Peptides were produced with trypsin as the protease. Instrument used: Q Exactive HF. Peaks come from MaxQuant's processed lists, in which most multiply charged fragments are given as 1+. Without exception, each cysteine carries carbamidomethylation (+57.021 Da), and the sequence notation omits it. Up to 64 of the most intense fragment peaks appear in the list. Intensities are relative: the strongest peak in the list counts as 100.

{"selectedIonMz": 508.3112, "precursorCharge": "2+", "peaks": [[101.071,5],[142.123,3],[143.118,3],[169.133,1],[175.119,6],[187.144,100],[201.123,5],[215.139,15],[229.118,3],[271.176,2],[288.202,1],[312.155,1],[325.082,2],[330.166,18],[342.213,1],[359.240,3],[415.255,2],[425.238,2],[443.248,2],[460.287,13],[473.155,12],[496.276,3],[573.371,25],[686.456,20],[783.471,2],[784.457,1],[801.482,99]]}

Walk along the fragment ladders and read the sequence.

The precursor sits at m/z 508.3112 with charge 2+, so the neutral mass is 1014.608 Da.

y series, read from the C-terminus, starting from water plus a proton (19.018):
y1 175.119: +156.101 = R
y2 288.202: +113.083 = L/I
y3 359.240: +71.038 = A
y4 460.287: +101.047 = T
y5 573.371: +113.084 = L/I
y6 686.456: +113.085 = L/I
y7 801.482: +115.026 = D
From the end of the y ladder to the whole peptide (MH+): 214.13 = possibly L/I + T (order not shown)

b ladder from the N-terminus, baseline proton = 1.007:
b2 215.139: +214.132 = possibly L/I + T (order not shown)
b3 330.166: +115.027 = D
b4 443.248: +113.082 = L/I

These steps get as far as (214.132 Da)DLLTALR, leaving the gaps open. L is written for L/I.

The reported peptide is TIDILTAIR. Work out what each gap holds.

214.132 = TI (calculated 214.132)
Its calculated mass is 1014.607 Da, and the precursor gives 1014.608.

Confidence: firm, 99%
Fragment assignments: {"y1": 175.119, "a2": 187.144, "int ID-CO": 201.123, "b2": 215.139, "int ID": 229.118, "y2-NH3": 271.176, "y2": 288.202, "b3-H2O": 312.155, "b3": 330.166, "y3-NH3": 342.213, "y3": 359.240, "a4": 415.255, "b4-H2O": 425.238, "b4": 443.248, "y4": 460.287, "y5": 573.371, "y6": 686.456, "y7-H2O": 783.471, "y7-NH3": 784.457, "y7": 801.482}